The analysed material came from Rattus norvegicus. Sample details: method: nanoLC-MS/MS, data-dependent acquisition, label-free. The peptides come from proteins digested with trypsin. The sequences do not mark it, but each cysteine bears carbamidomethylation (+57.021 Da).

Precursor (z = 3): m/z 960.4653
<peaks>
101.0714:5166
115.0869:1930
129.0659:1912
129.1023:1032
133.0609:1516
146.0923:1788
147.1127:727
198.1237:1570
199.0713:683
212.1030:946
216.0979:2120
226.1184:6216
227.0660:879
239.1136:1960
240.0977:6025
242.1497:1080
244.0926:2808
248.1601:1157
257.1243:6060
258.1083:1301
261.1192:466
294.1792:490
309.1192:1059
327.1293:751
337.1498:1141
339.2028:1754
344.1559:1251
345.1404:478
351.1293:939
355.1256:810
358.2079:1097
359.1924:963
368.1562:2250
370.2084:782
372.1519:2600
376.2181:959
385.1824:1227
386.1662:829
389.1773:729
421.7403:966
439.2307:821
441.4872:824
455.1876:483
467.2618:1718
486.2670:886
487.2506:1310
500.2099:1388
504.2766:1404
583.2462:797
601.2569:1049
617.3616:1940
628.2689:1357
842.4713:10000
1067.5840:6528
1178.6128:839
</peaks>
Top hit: DQQQQQSLQQSQEQQPQPQLQQTK (high, 90%)
Precursor error: -2.2 ppm | Neutral mass: 2878.374 Da
Peak identities: Imm-Q = 101.0714; y1-H2O = 129.1023; y1 = 147.1127; internal QP-CO = 198.1237; a2 = 216.0979; internal QP = 226.1184; b2-NH3 = 227.0660; internal QE-H2O = 240.0977; internal LQ = 242.1497; b2 = 244.0926; y2 = 248.1601; internal QQ = 257.1243; internal QE = 258.1083; internal SQE-H2O = 327.1293; internal PQL = 339.2028; a3 = 344.1559; internal SQE = 345.1404; b3-NH3 = 355.1256; y3-H2O = 358.2079; y3-NH3 = 359.1924; internal QEQ-H2O = 368.1562; internal LQQ = 370.2084; b3 = 372.1519; y3 = 376.2181; internal QQQ = 385.1824; internal QEQ = 386.1662; y7^2 = 421.7403; internal QPQL = 467.2618; y4-H2O = 486.2670; y4-NH3 = 487.2506; b4 = 500.2099; y4 = 504.2766; y5 = 617.3616; b5 = 628.2689; y7 = 842.4713; y9 = 1067.5840; y10-NH3 = 1178.6128